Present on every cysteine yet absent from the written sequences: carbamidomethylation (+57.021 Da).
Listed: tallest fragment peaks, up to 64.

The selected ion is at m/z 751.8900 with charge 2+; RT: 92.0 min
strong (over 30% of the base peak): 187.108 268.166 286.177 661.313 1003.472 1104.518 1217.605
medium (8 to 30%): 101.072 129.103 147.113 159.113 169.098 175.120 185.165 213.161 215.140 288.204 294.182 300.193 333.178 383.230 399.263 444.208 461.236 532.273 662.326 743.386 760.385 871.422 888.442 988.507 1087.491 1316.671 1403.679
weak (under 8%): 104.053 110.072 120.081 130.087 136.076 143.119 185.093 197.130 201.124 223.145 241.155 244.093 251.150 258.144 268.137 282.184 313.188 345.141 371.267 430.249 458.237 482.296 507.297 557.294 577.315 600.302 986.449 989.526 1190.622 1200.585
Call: VSVLTDQVEAQGEK 99%
PTMs: none
Calculated mass: 1501.7624 Da
Precursor mass error: +2.0 ppm
Intensity explained: 83%
Backbone bonds with an ion: 11 of 13
Marked peaks:
y1: 147.113
y3: 333.178
y4: 461.236
y5: 532.273
y6: 661.313
y7: 760.385
y8: 888.442
y9: 1003.472
y10: 1104.518
y11: 1217.605
y12: 1316.671
b2: 187.108
b3: 286.177
b4: 399.263
y1-H2O: 129.103
y1-NH3: 130.087
y2-H2O: 258.144
y4-NH3: 444.208
y8-NH3: 871.422
y9-NH3: 986.449
y10-NH3: 1087.491
y11-NH3: 1200.585
y11-H2O++: 600.302
b2-H2O: 169.098
b3-H2O: 268.166
b5-H2O: 482.296
a2: 159.113
a4: 371.267
int. VL-CO: 185.165
int. LT-H2O: 197.130
int. VL: 213.161
int. LT: 215.140
int. DQ: 244.093
int. SVL-H2O: 282.184
int. SVL: 300.193
int. TDQ: 345.141
Q immonium: 101.072

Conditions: The sample comes from Homo sapiens. Experimental condition: material: cell line. Fragmented using HCD.